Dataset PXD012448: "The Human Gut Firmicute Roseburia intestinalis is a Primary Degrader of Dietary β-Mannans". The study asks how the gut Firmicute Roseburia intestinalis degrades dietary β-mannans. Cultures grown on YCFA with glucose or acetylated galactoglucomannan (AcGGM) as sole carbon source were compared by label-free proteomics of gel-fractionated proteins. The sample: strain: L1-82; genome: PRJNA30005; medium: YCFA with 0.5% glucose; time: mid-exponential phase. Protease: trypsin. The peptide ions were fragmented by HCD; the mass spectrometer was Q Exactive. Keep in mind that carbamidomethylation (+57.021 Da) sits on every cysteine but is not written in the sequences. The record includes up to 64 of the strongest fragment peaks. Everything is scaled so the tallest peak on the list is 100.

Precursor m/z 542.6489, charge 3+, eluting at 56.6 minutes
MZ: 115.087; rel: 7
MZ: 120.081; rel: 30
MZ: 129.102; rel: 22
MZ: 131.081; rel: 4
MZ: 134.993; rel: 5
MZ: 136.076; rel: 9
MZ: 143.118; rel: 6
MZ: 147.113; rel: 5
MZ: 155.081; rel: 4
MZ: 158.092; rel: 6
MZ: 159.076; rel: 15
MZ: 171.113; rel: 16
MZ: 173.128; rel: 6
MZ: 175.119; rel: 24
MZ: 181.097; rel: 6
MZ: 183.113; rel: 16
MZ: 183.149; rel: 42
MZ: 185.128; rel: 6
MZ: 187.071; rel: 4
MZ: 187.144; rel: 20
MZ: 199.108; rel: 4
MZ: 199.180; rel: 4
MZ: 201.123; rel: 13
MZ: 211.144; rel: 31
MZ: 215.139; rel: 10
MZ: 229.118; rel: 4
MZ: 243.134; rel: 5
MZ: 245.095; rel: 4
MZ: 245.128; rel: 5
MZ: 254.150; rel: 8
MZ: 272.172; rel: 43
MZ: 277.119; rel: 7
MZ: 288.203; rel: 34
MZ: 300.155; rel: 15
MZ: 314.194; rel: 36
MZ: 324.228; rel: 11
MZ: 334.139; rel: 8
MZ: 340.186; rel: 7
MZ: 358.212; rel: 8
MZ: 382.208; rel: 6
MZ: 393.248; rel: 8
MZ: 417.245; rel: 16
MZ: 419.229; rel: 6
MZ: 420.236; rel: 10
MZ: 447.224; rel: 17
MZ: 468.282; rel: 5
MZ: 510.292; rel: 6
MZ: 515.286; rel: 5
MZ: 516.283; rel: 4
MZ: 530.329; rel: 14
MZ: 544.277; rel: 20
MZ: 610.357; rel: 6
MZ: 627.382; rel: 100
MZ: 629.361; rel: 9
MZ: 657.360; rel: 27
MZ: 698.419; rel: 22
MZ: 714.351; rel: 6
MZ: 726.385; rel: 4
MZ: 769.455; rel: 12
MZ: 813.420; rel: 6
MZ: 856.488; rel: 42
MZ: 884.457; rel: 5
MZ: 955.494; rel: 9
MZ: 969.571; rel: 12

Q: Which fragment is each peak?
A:
627.38 → y5
856.49 → y8
183.15 → int PI-CO
314.19 → y5(2+)
288.20 → y2
211.14 → int PI
120.08 → F immonium
657.36 → b6
175.12 → y1
698.42 → y6
544.28 → b5
447.22 → b4
183.11 → int IS-H2O
171.11 → b2
417.25 → y3
300.16 → b3
159.08 → int SA
530.33 → y4
201.12 → int IS
769.46 → y7
969.57 → y9
324.23 → int PII
215.14 → int IE-CO
420.24 → y8-NH3(2+)
629.36 → a6
334.14 → int GEF
358.21 → int FPI
277.12 → int EF
340.19 → int PIE
143.12 → a2
610.36 → y5-NH3
158.09 → y1-NH3
173.13 → int IS-CO
419.23 → a4
245.13 → int FP
243.13 → int IE
187.07 → int GE
516.28 → a5
131.08 → int SA-CO

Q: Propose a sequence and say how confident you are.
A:
- LGEFPIISAAPIELR | confident

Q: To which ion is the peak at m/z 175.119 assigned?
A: The peak at m/z 175.119 is the ion y1, which here means the last residue (R), charge 1+.

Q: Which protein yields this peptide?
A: Putative ACR, COG1399 (RIL182_03079, C7GEW9), residues 31 to 45.

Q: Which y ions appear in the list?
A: y1, y2, y3, y4, y5, y6, y7, y8 and y9.

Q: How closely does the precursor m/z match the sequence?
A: Computed m/z 542.6469, giving +3.7 ppm error.